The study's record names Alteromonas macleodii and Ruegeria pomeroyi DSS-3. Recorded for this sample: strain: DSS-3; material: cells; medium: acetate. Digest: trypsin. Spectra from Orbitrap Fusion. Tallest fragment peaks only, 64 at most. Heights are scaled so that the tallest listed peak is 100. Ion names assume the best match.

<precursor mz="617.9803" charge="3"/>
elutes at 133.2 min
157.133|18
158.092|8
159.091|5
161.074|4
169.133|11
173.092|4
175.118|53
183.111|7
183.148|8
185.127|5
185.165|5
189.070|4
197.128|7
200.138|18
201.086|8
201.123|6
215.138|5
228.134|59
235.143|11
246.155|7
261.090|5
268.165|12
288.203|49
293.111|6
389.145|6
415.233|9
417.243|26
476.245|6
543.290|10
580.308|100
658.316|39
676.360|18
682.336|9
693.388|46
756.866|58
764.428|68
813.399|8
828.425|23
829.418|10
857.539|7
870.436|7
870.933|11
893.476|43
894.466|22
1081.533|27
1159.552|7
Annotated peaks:
175.118: y1 +R
288.203: y2 +L
417.243: y3 +E
580.308: y4 +Y
693.388: y5 +I
764.428: y6 +A
893.476: y7 +E
1081.533: y9 +GM
197.128: b2 +PV
268.165: b3 +A
415.233: b4 +F
543.290: b5 +Q
658.316: b6 +D
828.425: b8 +LG
1159.552: b11 +MEA
158.092: y1-NH3
676.360: y5-NH3
169.133: a2
157.133: int(AI-CO)
161.074: int(GM-CO)
173.092: int(EA-CO)
185.127: int(AI)
189.070: int(GM)
201.086: int(EA)
261.090: int(ME)
293.111: int(YE)
389.145: int(GMEA)
Best match: PVAFQDLGMEAIYELR (0.99)
Chemical formula: C84H130N20O25S
Precursor mass error: -2.5 ppm
Share of listed intensity explained: 70%
Backbone bonds with an ion: 14 of 15
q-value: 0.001
Source protein: Fumarate hydratase class I (SPO1498, Q5LTB6)
Protein positions: 454-469
Taxon: Ruegeria pomeroyi
Measured neutral mass: 1850.919 Da